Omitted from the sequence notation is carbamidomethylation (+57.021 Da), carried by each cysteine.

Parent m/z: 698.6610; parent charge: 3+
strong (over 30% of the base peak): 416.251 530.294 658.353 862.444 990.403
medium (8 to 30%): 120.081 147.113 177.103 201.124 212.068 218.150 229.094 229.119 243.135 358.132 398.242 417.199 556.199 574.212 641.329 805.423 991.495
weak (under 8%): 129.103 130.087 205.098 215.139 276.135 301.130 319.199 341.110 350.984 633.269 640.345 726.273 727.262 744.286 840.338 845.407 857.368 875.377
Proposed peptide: NNESESTLDLEGFQNPTAK (confidence 99%)
Chemical formula: C87H136N24O36
Calculated monoisotopic mass: 2092.9549 Da
Precursor mass error: +3.0 ppm
Share of listed intensity explained: 91%
Bonds covered: 13 of 18
Taxon: Homo sapiens
Residues the ladder does not order: E3-E5, S6-L8
Fragment ions:
120.081 → immonium F
129.103 → y1-H2O
130.087 → y1-NH3
147.113 → y1
177.103 → GF-CO internal
201.124 → y2-NH3
205.098 → GF internal
212.068 → b2-NH3
215.139 → TL internal
218.150 → y2
229.094 → b2
229.119 → LD internal
243.135 → LE internal
276.135 → FQ internal
319.199 → y3
341.110 → b3-NH3
398.242 → y4-H2O
416.251 → y4
417.199 → STLD internal
530.294 → y5
556.199 → b5-H2O
574.212 → b5
640.345 → y6-H2O
641.329 → y6-NH3
658.353 → y6
744.286 → b7-H2O
805.423 → y7
857.368 → b8-H2O
862.444 → y8
875.377 → b8
990.403 → b9
991.495 → y9

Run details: organism=Homo sapiens. Cleaved with trypsin. Ion dissociation was performed by HCD.